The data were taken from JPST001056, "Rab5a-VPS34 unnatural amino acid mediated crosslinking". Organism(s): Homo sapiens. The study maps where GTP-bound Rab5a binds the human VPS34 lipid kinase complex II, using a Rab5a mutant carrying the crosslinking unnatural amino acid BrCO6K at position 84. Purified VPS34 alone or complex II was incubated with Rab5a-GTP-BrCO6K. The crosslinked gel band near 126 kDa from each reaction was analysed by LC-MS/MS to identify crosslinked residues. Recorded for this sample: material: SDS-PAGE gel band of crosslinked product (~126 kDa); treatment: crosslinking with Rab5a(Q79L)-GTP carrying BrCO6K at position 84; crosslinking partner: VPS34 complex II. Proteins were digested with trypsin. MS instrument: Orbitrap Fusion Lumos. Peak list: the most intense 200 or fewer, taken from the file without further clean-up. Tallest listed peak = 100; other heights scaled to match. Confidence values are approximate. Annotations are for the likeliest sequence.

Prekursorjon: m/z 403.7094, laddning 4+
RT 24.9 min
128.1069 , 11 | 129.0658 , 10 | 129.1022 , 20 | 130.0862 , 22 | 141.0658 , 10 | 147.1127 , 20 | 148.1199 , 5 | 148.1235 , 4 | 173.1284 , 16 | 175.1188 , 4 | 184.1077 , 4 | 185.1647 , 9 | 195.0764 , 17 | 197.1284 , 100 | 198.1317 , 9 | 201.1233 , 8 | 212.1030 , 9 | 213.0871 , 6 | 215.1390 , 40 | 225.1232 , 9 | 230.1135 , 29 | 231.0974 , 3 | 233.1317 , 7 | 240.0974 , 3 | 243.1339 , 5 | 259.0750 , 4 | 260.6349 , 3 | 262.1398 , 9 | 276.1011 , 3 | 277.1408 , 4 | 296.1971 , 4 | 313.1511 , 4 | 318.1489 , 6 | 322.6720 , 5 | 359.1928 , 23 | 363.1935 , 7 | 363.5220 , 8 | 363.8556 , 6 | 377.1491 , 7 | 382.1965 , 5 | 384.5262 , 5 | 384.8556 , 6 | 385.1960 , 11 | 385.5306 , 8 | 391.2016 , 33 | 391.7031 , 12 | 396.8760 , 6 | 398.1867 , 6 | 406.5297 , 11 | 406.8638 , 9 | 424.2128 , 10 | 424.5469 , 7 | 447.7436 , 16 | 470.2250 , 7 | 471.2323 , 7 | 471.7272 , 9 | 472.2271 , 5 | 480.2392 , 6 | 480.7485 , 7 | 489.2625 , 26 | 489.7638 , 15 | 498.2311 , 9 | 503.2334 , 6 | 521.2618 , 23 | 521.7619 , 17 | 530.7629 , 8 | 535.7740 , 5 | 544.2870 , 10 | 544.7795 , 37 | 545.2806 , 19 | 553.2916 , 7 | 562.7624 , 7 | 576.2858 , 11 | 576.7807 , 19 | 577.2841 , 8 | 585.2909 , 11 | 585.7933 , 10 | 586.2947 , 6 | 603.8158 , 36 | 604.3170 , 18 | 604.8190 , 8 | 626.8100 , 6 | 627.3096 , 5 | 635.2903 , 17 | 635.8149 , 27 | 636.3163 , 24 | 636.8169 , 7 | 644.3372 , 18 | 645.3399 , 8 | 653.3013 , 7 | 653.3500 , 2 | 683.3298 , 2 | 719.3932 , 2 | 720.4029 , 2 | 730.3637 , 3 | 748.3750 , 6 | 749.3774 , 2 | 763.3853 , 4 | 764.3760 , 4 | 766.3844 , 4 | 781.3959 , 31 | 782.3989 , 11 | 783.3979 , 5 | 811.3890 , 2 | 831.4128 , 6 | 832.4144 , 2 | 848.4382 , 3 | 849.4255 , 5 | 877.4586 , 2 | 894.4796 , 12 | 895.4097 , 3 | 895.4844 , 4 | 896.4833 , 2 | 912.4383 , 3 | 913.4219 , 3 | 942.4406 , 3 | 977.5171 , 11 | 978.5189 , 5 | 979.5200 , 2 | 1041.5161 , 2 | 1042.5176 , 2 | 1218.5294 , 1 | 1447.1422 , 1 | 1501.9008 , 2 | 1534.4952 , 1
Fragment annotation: 147.1127 (y1 +K), 262.1398 (y2 +D), 359.1928 (y3 +P), 644.3372 (y5 +RE), 322.6720 (y5 2+), 781.3959 (y6 +H), 391.2016 (y6 2+), 894.4796 (y7 +I), 447.7436 (y7 2+), 1041.5161 (y8 +M[Oxidation]), 521.2618 (y8 2+), 585.2909 (y9 2+ +Q), 635.8149 (y10 2+ +T), 424.2128 (y10 3+), 243.1339 (b2 +EL), 129.1022 (y1-H2O), 130.0862 (y1-NH3), 470.2250 (y4-H2O), 763.3853 (y6-H2O), 764.3760 (y6-NH3), 382.1965 (y6-H2O 2+), 877.4586 (y7-NH3), 977.5171 (y8-CH4SO), 489.2625 (y8-CH4SO 2+), 553.2916 (y9-CH4SO 2+), 576.2858 (y9-H2O 2+), 576.7807 (y9-NH3 2+), 603.8158 (y10-CH4SO 2+), 626.8100 (y10-H2O 2+), 225.1232 (b2-H2O), 215.1390 (a2), 377.1491 (int TQM[Oxidation]), 398.1867 (int M[Oxidation]IH), 498.2311 (int REPD), 391.7031 (y6 2+ M+1), 424.5469 (y10 3+ M+1), 489.7638 (y8-CH4SO 2+ M+1), 521.7619 (y8 2+ M+1), 577.2841 (y9-NH3 2+ M+1), 585.7933 (y9 2+ M+1), 586.2947 (y9 2+ M+2), 604.3170 (y10-CH4SO 2+ M+1), 604.8190 (y10-CH4SO 2+ M+2), 627.3096 (y10-H2O 2+ M+1), 636.3163 (y10 2+ M+1), 636.8169 (y10 2+ M+2), 645.3399 (y5 M+1), 782.3989 (y6 M+1), 783.3979 (y6 M+2), 895.4844 (y7 M+1), 896.4833 (y7 M+2), 978.5189 (y8-CH4SO M+1), 979.5200 (y8-CH4SO M+2), 1042.5176 (y8 M+1)
Match: ELVTQM[Oxidation]IHREPDK - very high
Molecular formula: C68H114N20O23S
Theoretical neutral mass: 1610.8086 Da
Mass error: -0.1 ppm
Matched intensity: 54%
Protein match: Phosphoinositide 3-kinase regulatory subunit 4 (PIK3R4, Q99570)
Position in protein: 288-300
Residues whose order the peaks leave open: E1-L2, R9-E10